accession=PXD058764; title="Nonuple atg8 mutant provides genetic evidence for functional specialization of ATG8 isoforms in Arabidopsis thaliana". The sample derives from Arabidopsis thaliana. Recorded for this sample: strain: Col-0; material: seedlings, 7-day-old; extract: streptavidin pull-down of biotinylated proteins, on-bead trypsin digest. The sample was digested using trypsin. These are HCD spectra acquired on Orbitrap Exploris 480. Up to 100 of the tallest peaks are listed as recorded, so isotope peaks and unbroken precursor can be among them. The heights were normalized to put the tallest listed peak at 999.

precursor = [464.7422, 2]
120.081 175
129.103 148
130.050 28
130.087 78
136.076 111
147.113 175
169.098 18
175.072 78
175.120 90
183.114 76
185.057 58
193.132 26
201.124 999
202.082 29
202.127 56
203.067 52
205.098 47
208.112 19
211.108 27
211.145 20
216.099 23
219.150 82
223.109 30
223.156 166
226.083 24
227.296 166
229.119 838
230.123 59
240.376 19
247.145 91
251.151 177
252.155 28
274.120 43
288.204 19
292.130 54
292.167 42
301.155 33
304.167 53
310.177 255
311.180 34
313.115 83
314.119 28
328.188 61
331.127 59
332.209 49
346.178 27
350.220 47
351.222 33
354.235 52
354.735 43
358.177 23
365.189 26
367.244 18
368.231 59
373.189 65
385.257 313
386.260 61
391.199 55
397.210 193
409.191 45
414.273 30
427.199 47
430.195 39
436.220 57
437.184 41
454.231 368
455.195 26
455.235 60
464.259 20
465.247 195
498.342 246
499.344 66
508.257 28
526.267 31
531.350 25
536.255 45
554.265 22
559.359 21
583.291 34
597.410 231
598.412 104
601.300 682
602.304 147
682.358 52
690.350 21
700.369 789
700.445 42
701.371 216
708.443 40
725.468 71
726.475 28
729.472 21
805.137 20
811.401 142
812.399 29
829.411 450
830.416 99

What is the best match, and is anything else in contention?
VEVFGSYK
Confidence: high, 99%

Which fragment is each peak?
| m/z | ion |
|---|---|
| 120.081 | imm. F |
| 129.103 | y_1-H2O+ |
| 130.087 | y_1-NH3+ |
| 136.076 | imm. Y |
| 147.113 | y_1+ |
| 201.124 | a_2+ |
| 202.127 | a_2+ 13C |
| 205.098 | internal-FG |
| 211.108 | b_2-H2O+ |
| 219.150 | internal-VF-CO |
| 229.119 | b_2+ |
| 230.123 | b_2+ 13C |
| 247.145 | internal-VF |
| 274.120 | internal-FGS-H2O |
| 292.130 | internal-FGS |
| 292.167 | y_2-H2O+ |
| 301.155 | y_5++ |
| 304.167 | internal-VFG |
| 310.177 | y_2+ |
| 311.180 | y_2+ 13C |
| 328.188 | b_3+ |
| 391.199 | internal-VFGS |
| 397.210 | y_3+ |
| 436.220 | y_4-H2O+ |
| 454.231 | y_4+ |
| 455.195 | internal-FGSY |
| 455.235 | y_4+ 13C |
| 583.291 | y_5-H2O+ |
| 601.300 | y_5+ |
| 602.304 | y_5+ 13C |
| 682.358 | y_6-H2O+ |
| 700.369 | y_6+ |
| 701.371 | y_6+ 13C |
| 811.401 | y_7-H2O+ |
| 812.399 | y_7-H2O+ 13C |
| 829.411 | y_7+ |
| 830.416 | y_7+ 13C |

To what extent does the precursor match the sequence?
Calculated m/z: 464.7424; error: -0.4 ppm.